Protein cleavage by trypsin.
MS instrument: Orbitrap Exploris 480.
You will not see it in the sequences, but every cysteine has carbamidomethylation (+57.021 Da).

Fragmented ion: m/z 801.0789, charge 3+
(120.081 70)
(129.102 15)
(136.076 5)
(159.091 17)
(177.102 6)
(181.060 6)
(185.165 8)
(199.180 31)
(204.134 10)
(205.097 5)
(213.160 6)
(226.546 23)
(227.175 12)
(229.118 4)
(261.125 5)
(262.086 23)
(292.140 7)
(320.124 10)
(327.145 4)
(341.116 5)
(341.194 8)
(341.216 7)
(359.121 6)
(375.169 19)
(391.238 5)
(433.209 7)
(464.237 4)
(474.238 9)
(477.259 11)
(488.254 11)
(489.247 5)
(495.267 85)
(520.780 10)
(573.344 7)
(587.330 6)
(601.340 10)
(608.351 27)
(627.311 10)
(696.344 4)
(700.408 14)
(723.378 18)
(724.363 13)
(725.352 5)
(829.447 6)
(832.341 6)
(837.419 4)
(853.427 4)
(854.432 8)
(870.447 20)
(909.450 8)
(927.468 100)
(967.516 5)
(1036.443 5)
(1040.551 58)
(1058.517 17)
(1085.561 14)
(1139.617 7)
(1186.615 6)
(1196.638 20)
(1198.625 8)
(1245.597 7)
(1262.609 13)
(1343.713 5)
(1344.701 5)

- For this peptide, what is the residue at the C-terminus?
  K = lysine.

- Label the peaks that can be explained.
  {"120.081": "F immonium", "129.102": "y1-H2O", "177.102": "internal FG-CO", "185.165": "internal LV-CO", "199.180": "a2", "204.134": "y2", "205.097": "internal FG", "213.160": "internal LV", "227.175": "b2", "229.118": "internal VE", "261.125": "internal M[Oxidation]L", "262.086": "internal NM[Oxidation]", "292.140": "internal PGH", "320.124": "internal DFG", "341.194": "y3", "341.216": "b3", "359.121": "internal END", "375.169": "internal INM[Oxidation]", "433.209": "internal IGFD", "464.237": "y9(2+)", "474.238": "internal NM[Oxidation]LV", "488.254": "b4", "495.267": "y5", "520.780": "y10(2+)", "573.344": "a5", "601.340": "b5", "608.351": "y6", "700.408": "b6", "723.378": "y7", "829.447": "b7", "853.427": "y8-NH3", "870.447": "y8", "909.450": "y9-H2O", "927.468": "y9", "1040.551": "y10", "1058.517": "b9", "1139.617": "y11", "1196.638": "y12", "1262.609": "b11", "1343.713": "y13"}

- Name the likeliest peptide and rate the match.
  - LINM[Oxidation]LVENDFGVIGFDLPGHGK (confidence 99%)

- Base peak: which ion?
  m/z 927.468 = y9; the last 9 residues (GFDLPGHGK), charge 1+.

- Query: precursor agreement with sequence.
  m/z (calc) = 801.0789; error = 0.0 ppm.

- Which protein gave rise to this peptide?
  Lysophospholipase (Ferpe_0057, H9U9M6), residues 31 to 52.